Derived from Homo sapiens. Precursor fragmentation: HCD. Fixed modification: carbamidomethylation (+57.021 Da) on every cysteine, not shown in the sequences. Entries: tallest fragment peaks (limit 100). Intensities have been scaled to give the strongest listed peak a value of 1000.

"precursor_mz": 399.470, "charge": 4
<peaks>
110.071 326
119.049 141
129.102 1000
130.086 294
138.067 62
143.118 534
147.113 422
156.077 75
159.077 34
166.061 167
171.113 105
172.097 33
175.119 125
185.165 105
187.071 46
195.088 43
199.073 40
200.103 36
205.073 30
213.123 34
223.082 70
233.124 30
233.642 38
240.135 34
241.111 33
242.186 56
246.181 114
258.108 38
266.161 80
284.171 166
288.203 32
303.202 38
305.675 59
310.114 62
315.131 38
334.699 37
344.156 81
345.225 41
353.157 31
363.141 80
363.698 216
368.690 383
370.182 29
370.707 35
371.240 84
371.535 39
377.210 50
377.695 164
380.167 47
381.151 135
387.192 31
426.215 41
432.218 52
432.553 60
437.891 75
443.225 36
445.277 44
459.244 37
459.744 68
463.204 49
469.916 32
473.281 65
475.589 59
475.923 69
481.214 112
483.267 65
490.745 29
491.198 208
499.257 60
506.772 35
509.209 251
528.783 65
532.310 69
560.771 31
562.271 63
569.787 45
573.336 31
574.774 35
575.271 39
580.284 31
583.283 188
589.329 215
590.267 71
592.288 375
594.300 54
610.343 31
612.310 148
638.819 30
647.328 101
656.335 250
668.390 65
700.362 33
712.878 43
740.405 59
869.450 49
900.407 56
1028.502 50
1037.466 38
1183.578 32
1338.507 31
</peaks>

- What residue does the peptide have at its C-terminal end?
  K, lysine.

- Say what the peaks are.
  110.071 (immonium H), 129.102 (y1-H2O), 130.086 (y1-NH3), 143.118 (a2), 147.113 (y1), 171.113 (b2), 266.161 (y2-H2O), 284.171 (y2), 315.131 (internal-GEQ), 370.707 (y6++), 371.535 (b10+++), 437.891 (y11+++), 443.225 (internal-KGEQ), 475.589 (y12+++), 475.923 (y12+++ M+1), 483.267 (y4), 490.745 (y8-NH3++), 499.257 (y8++), 583.283 (y10-H2O++), 592.288 (y10++), 594.300 (y5-H2O), 612.310 (y5), 647.328 (y11-H2O++), 656.335 (y11++), 712.878 (y12++), 740.405 (y6), 869.450 (y7), 1183.578 (y10)

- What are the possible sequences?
  AVLKGEQEKEAQHK
Confidence: 99%

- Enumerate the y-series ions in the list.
  y1, y2, y4, y5, y6, y7, y8, y10, y11 and y12.

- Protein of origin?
  Microtubule-associated protein 2 (MAP2, P11137), residues 104 to 117.